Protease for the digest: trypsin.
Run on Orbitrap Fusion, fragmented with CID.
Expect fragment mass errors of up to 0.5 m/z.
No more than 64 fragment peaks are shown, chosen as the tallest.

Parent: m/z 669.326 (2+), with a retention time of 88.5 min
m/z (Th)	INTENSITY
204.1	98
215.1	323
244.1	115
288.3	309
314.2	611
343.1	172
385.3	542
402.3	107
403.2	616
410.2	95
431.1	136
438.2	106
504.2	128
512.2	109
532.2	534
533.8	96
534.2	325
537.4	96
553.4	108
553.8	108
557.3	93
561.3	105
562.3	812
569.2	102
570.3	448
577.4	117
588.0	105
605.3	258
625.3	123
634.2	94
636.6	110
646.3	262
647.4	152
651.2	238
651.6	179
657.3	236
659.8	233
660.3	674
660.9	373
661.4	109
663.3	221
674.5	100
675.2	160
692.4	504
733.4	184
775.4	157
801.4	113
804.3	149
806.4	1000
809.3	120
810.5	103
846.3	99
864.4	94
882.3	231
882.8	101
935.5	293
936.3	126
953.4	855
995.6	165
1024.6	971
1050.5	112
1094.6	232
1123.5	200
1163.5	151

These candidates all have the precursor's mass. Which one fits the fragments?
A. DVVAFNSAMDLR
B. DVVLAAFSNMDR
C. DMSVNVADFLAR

Chosen: A (DVVAFNSAMDLR). Tally of matched b and y ions: 20 for A, 8 for B and 3 for C.

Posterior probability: 0.99
Peaks accounted for: y7 at 806.4 | y9 at 1024.6 | y8 at 953.4 | y10²⁺ at 562.3 | parent-H2O²⁺ at 660.3 | y3 at 403.2 | b3 at 314.2 | b4 at 385.3 | b5 at 532.2 | y6 at 692.4 | y4 at 534.2 | b2 at 215.1 | y2 at 288.3 | b9 at 935.5 | b6 at 646.3 | y5 at 605.3 | y10 at 1123.5 | b7 at 733.4 | b11 at 1163.5 | b8 at 804.3 | a5 at 504.2 | b9+i at 936.3 | b10 at 1050.5